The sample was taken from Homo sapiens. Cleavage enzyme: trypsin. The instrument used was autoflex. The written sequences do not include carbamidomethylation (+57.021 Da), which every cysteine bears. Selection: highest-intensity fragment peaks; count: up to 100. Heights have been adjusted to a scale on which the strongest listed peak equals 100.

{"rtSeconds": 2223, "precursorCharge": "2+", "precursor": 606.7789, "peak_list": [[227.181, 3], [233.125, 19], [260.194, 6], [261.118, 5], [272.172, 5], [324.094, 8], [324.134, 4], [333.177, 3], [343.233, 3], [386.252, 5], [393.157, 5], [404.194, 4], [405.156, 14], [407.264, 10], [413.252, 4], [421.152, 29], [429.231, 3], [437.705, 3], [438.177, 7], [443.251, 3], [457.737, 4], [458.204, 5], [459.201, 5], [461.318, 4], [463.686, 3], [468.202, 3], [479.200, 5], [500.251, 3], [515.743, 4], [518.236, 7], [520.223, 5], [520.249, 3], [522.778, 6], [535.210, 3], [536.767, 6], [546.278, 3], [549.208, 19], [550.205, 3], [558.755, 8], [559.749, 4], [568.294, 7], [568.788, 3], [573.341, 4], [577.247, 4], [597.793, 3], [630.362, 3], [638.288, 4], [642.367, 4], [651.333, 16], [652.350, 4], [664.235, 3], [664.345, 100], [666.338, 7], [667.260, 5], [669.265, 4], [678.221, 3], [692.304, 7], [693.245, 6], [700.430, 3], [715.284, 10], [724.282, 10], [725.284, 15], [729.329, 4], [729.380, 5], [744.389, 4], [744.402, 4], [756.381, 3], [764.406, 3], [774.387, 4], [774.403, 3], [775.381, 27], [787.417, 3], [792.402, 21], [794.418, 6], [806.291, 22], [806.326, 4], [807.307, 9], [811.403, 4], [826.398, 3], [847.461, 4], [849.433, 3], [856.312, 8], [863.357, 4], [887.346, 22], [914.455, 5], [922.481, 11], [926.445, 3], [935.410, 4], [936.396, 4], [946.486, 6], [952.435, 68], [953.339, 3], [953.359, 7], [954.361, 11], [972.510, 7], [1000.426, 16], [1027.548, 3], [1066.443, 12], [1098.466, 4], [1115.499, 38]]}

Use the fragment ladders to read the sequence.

The 2+ precursor at m/z 606.7789 corresponds to a neutral mass of 1211.543 Da.

y series, reading in from the C-terminus, initial value water plus a proton (19.018):
y2 260.194: +241.176 = perhaps K + L/I (order unknown)
y3 407.264: +147.070 = F
y5 664.345: +257.081 = perhaps C(+57.02) + P (order unknown)
y6 792.402: +128.057 = Q
y7 952.435: +160.033 = C(+57.02)
y8 1115.499: +163.064 = Y
The whole peptide (MH+) lies 97.05 above the last y ion, matching P

b series, N-terminal end first, starting from the mass of a proton (1.007):
b 421.152: +420.145 = a gap, not read here
b 549.208: +128.056 = Q
b 806.291: +257.083 = perhaps C(+57.02) + P, or E + Q (order unknown)
b 953.359: +147.068 = F
b 1066.443: +113.084 = L/I
Difference between MH+ less water and the last b ion: 128.10 = K

Together the steps give PYCQ{257.083}FLK, with each open stretch written as its mass. L is written for L/I.

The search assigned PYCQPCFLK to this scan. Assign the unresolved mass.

PC(cam) accounts for the 257.083 gap (calc. 257.083).
Total: 1211.547 Da calculated, 1211.543 Da from the precursor.

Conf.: 99%
Identified fragments:
233.125 → a2+
260.194 → y2+
393.157 → a3+
405.156 → internal PCF
407.264 → y3+
421.152 → b3+
468.202 → y7-NH3++
518.236 → internal PCFL
549.208 → b4+
664.345 → y5+
775.381 → y6-NH3+
792.402 → y6+
806.291 → b6+
935.410 → y7-NH3+
952.435 → y7+
953.359 → b7+
1066.443 → b8+
1098.466 → y8-NH3+
1115.499 → y8+